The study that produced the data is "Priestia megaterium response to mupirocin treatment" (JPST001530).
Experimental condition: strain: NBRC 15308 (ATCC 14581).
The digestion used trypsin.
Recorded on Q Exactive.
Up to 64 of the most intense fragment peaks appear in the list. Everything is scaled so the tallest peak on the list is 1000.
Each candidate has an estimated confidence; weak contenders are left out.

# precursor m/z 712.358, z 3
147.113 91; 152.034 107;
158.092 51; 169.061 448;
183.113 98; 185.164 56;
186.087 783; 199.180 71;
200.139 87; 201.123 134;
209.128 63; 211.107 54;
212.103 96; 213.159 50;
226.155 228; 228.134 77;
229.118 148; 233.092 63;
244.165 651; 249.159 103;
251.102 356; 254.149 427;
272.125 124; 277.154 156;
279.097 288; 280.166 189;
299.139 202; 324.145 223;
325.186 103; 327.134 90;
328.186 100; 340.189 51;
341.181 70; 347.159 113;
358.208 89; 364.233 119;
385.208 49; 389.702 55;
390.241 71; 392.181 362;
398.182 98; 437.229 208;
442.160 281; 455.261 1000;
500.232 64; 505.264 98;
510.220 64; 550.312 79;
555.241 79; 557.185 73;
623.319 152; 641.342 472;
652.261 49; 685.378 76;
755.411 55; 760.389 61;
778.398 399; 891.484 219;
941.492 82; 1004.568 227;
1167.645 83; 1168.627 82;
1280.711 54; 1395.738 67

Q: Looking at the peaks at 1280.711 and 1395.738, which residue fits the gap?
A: Here the gap is 115.027, a match for aspartate (D) with its residue mass of 115.027.

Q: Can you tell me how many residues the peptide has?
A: 17 residues long.

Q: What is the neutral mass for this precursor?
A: From (m/z − 1.00728) × 3 we get 2134.052 Da.

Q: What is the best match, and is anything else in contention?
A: ANLDYYDLYLIHWPNPK (99%)

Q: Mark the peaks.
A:
mz,ion
455.261,y4
186.087,b2
244.165,y2
641.342,y5
169.061,b2-NH3
778.398,y6
392.181,int(LDY)
251.102,int(DY-CO)
279.097,int(DY)
442.160,int(DYY)
226.155,y2-H2O
1004.568,y8
324.145,int(HW)
891.484,y7
437.229,int(IHW)
299.139,int(YY-CO)
277.154,int(LY)
229.118,int(LD)
201.123,int(LD-CO)
364.233,int(LIH)
249.159,int(LY-CO)
398.182,int(WPN)
505.264,int(DLYL)
212.103,int(PN)
147.113,y1
327.134,int(YY)
358.208,y3
555.241,int(LDYY)
550.312,int(LIHW)
228.134,y4++
557.185,int(DYYD)
390.241,int(LYL)
341.181,y3-NH3
1395.738,y11
389.702,y6++
1280.711,y10
158.092,a2

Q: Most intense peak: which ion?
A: Assignment for m/z 455.261: y4, i.e. the last 4 residues (PNPK), charge 1+.